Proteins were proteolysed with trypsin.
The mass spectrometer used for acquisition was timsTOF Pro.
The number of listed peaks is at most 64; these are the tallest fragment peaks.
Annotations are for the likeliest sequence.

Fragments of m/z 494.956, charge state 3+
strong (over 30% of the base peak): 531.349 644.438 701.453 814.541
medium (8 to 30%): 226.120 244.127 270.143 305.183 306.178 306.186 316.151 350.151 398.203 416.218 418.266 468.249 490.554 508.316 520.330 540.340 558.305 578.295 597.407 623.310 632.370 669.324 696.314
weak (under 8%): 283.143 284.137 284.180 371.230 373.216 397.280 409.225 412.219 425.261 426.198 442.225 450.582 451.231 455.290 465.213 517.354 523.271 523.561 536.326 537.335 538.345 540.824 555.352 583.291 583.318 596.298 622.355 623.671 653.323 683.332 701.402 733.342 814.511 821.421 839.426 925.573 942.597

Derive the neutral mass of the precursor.
It comes to 1481.846 Da, via (m/z − 1.00728) × 3.

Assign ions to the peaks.
305.183  y3 +SAK
418.266  y4 +L
531.349  y5 +L
644.438  y6 +I
701.453  y7 +G
814.541  y8 +L
942.597  y9 +Q
520.330  y10++ +P
316.151  b3 +SVE
669.324  b7
839.426  b9 +LG
925.573  y9-NH3
426.198  b5-H2O
821.421  b9-H2O
226.120  int. PQ
283.143  int. GPQ
397.280  int. LGIL

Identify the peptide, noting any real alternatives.
SVEAGPQLGILLSAK
Confidence: very strong, 99%

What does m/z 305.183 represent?
For m/z 305.183, the assignment is y3: the last 3 residues (SAK), charge 1+.

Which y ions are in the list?
y3, y4, y5, y6, y7, y8, y9 and y10.

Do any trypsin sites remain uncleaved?
Missed sites: 0.

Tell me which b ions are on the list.
b3, b7 and b9.